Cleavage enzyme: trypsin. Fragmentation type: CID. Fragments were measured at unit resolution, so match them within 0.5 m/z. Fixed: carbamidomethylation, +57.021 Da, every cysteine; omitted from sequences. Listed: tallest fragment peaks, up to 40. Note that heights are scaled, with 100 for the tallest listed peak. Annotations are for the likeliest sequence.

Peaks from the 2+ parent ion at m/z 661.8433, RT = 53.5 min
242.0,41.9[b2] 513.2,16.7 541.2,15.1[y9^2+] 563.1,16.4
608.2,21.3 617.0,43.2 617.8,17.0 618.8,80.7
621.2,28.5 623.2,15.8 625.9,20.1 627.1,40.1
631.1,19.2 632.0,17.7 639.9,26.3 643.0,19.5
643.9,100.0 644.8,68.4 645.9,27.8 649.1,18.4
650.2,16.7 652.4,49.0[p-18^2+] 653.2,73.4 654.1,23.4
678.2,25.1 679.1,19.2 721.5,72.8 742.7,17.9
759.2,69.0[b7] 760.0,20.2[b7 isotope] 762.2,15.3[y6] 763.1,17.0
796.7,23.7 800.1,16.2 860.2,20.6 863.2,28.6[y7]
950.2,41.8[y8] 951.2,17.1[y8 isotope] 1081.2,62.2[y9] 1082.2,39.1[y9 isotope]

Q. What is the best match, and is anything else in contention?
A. LQMSTTPFLER
How sure: probable, 95%